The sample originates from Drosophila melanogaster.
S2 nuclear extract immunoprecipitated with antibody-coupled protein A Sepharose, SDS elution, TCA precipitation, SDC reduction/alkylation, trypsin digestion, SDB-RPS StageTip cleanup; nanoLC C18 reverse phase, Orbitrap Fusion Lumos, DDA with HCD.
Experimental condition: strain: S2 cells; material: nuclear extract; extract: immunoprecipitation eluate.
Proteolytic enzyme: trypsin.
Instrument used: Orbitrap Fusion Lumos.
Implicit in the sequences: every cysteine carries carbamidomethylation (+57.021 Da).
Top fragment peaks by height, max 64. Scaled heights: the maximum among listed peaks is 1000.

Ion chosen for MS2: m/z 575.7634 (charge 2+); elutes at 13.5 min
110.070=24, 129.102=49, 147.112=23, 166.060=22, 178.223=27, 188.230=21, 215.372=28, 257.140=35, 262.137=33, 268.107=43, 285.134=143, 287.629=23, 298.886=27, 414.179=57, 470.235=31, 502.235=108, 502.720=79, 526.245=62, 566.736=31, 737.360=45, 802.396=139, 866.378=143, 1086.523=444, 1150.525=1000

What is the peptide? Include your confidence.
FHEM[Oxidation]AEKDK (high, 99%)

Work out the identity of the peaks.
imm. H (110.070); y1-H2O (129.102); y1 (147.112); a2 (257.140); y2 (262.137); b2 (285.134); b3 (414.179); y8++ (502.235); b8++ (502.720); y6 (737.360); y7-CH4SO (802.396); y7 (866.378); parent (1150.525)

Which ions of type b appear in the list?
b2, b3 and b8.

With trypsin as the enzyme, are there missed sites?
The enzyme failed to cut after K7, giving a count of 1.

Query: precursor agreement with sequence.
The m/z should be 575.7635 in theory, so the error is -0.2 ppm.